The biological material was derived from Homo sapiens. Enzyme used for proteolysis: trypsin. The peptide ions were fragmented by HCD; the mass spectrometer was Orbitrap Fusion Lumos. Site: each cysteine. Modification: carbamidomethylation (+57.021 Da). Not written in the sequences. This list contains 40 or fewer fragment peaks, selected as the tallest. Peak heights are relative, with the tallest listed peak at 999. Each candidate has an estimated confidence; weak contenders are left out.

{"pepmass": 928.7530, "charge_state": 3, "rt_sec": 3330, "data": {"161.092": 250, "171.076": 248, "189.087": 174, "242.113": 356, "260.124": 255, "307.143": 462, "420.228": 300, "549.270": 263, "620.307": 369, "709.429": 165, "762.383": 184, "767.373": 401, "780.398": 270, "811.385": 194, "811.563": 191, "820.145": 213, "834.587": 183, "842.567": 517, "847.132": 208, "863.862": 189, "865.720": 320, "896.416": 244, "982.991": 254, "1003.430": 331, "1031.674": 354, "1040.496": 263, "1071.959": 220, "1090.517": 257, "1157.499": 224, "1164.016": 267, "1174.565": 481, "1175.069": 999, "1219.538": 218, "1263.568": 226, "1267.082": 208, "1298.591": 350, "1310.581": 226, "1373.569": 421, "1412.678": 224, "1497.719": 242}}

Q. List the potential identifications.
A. TSAAQAIHPGCGFLSENM(ox)EFAELCK, secure

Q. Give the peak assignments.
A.
ion	m/z
y2	307.143
y3	420.228
y4	549.270
y5	620.307
y6	767.373
y7	896.416
y9	1157.499
y11	1373.569
b2	189.087
b3	260.124
b8	780.398
b13	1298.591
b2-H2O	171.076
b3-H2O	242.113
b8-H2O	762.383
a2	161.092

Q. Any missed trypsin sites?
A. Zero missed sites.

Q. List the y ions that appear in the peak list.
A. y2, y3, y4, y5, y6, y7, y9 and y11.

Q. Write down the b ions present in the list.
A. b2, b3, b8 and b13.

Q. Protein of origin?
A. Methylcrotonoyl-CoA carboxylase subunit alpha, mitochondrial (MCCC1, Q96RQ3), residues 119 to 143.